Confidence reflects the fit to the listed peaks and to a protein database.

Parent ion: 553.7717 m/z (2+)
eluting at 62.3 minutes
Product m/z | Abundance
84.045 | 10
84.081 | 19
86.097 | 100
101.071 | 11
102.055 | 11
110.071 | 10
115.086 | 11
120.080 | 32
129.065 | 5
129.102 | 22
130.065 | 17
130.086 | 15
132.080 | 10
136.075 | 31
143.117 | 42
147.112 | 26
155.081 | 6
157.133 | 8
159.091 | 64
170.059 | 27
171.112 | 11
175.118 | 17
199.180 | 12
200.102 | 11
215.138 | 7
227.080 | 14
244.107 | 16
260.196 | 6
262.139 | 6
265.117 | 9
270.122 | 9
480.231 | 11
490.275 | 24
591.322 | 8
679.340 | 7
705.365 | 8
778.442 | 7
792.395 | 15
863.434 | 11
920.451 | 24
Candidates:
1. WGASNTPFAR (0.99)
Mods: none | Molecular formula: C50H71N15O14 | Calculated monoisotopic mass: 1105.5305 Da | Bond coverage: 7 of 9 | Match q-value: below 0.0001 | Protein match: Eosinophil peroxidase-like (LOC115581872, A0A671V297) | Taxon: Sparus aurata
What each peak is: 175.118 [y1]; 490.275 [y4]; 591.322 [y5]; 705.365 [y6]; 792.395 [y7]; 863.434 [y8]; 920.451 [y9]; 244.107 [b2]; 120.080 [imm. F]; 159.091 [imm. W]

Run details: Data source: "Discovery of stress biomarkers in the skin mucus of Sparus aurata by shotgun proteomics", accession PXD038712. Species of origin: Sparus aurata. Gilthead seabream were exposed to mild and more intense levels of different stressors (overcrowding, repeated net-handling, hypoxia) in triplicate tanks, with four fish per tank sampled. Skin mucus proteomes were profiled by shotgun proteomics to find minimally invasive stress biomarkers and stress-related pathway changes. Conditions of this sample: material: skin mucus; treatment: hypoxia. The proteins had been digested by trypsin. The instrument in this experiment was Q Exactive.